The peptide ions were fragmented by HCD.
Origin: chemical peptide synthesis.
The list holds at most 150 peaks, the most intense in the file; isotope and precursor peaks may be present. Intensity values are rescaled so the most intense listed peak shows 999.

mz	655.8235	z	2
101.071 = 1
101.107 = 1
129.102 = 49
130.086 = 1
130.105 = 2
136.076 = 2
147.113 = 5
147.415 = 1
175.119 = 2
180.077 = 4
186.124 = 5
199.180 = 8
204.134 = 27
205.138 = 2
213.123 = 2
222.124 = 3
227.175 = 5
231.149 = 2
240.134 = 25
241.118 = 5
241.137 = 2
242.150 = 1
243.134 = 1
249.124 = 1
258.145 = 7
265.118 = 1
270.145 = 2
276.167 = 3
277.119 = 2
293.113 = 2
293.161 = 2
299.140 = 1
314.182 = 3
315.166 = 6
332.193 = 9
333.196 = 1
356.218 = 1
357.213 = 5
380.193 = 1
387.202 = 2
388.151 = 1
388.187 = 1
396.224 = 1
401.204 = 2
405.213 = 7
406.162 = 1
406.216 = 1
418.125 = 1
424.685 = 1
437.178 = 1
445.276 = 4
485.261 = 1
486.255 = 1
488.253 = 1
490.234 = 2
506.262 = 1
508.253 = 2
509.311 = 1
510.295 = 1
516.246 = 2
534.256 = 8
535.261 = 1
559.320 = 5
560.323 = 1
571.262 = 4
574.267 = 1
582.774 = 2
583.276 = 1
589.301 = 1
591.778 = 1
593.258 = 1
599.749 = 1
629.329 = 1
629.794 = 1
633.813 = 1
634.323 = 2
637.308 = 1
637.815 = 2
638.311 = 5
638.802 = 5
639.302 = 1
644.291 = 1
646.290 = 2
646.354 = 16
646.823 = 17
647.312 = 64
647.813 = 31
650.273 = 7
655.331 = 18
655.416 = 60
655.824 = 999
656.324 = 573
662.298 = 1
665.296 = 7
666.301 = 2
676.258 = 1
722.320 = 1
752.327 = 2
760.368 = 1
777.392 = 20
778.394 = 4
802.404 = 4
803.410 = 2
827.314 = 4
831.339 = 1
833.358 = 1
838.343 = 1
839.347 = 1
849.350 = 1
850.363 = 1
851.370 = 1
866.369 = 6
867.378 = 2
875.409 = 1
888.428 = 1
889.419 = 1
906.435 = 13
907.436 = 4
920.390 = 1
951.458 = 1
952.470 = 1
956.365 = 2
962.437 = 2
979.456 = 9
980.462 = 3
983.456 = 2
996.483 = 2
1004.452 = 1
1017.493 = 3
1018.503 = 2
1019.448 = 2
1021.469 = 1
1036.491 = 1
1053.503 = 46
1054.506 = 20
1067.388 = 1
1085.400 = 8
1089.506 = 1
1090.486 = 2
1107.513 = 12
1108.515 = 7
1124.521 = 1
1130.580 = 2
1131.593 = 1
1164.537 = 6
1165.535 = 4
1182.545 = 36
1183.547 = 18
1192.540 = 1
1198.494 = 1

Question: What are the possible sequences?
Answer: KEFEMSNLQGK (near certain)

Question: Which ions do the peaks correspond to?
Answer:
ion	m/z
y1	147.11
y2	204.13
y3	332.19
y4	445.28
y5	559.32
y6	646.35
y7	777.39
y8	906.44
y9	1053.50
y10	1182.55
y10^2	591.78
b2	258.15
b3	405.21
b4	534.26
b5	665.30
b6	752.33
b7	866.37
b8	979.46
b8^2	490.23
b9	1107.51
b10	1164.54
b10^2	582.77
y1-H2O	129.10
y1-NH3	130.09
y2-H2O	186.12
y3-H2O	314.18
y3-NH3	315.17
y6-NH3	629.33
y7-NH3	760.37
y7-H2O^2	380.19
y8-H2O	888.43
b2-H2O	240.13
b2-NH3	241.12
b3-H2O	387.20
b3-NH3	388.19
b4-H2O	516.25
b7-NH3	849.35
b7-H2O^2	424.69
b8-NH3	962.44
b9-H2O	1089.51
b9-NH3	1090.49
a1	101.11
a4	506.26
a8	951.46
precursor-H2O^2	646.82
precursor-NH3^2	647.31
precursor^2	655.82
int LQ	242.15
int EF-CO	249.12
int EF	277.12
int EFE-H2O	388.15
int EFE	406.16
imm(Q)	101.07
y1-H2O M+1	130.11
y2 M+1	205.14
b2-H2O M+1	241.14
y3 M+1	333.20
b3 M+1	406.22
b4 M+1	535.26
y5 M+1	560.32
b10^2 M+1	583.28
precursor-NH3^2 M+1	647.81
precursor^2 M+1	656.32
b5 M+1	666.30
y7 M+1	778.39
b7 M+1	867.38
y8 M+1	907.44
a8 M+1	952.47
b8 M+1	980.46
y9 M+1	1054.51
b9 M+1	1108.52
b10 M+1	1165.54
y10 M+1	1183.55

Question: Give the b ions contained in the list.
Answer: b2, b3, b4, b5, b6, b7, b8, b9 and b10.